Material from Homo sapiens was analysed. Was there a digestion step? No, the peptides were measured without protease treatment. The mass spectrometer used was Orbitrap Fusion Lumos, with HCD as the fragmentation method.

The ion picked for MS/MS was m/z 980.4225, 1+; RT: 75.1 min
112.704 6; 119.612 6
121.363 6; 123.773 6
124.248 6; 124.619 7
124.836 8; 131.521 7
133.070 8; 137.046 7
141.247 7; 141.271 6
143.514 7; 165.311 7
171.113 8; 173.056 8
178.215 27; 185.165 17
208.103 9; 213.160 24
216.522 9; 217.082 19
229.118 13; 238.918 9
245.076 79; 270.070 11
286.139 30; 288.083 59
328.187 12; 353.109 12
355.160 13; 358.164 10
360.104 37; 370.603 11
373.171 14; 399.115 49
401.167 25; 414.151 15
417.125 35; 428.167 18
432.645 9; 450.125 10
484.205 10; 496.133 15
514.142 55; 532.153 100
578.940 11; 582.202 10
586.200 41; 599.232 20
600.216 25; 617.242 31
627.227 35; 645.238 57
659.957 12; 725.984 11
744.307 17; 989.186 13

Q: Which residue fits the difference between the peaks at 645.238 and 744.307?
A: The interval measures 99.069 and matches valine (V), residue mass 99.068.

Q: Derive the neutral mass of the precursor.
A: Evaluating 1 × (m/z − 1.00728) gives 979.415 Da.

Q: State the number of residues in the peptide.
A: 9 residues in total.

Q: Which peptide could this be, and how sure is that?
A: DEDGDLVAF
Posterior probability: 99%
Other contenders: none found

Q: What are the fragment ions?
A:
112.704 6 unassigned; 119.612 6 unassigned
121.363 6 unassigned; 123.773 6 unassigned
124.248 6 unassigned; 124.619 7 unassigned
124.836 8 unassigned; 131.521 7 unassigned
133.070 8 unassigned; 137.046 7 unassigned
141.247 7 unassigned; 141.271 6 unassigned
143.514 7 unassigned; 165.311 7 unassigned
171.113 8 internal VA; 173.056 8 internal DG
178.215 27 unassigned; 185.165 17 internal LV-CO
208.103 9 unassigned; 213.160 24 internal LV
216.522 9 unassigned; 217.082 19 a2
229.118 13 internal DL; 238.918 9 unassigned
245.076 79 b2; 270.070 11 unassigned
286.139 30 internal GDL; 288.083 59 internal DGD
328.187 12 internal DLV; 353.109 12 unassigned
355.160 13 unassigned; 358.164 10 unassigned
360.104 37 b3; 370.603 11 unassigned
373.171 14 unassigned; 399.115 49 b4-H2O
401.167 25 internal DGDL; 414.151 15 unassigned
417.125 35 b4; 428.167 18 unassigned
432.645 9 unassigned; 450.125 10 unassigned
484.205 10 unassigned; 496.133 15 unassigned
514.142 55 b5-H2O; 532.153 100 b5
578.940 11 unassigned; 582.202 10 unassigned
586.200 41 unassigned; 599.232 20 unassigned
600.216 25 unassigned; 617.242 31 a6
627.227 35 b6-H2O; 645.238 57 b6
659.957 12 unassigned; 725.984 11 unassigned
744.307 17 b7; 989.186 13 unassigned

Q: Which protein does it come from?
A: Sequestosome-1 (SQSTM1, Q13501), residues 69 to 77.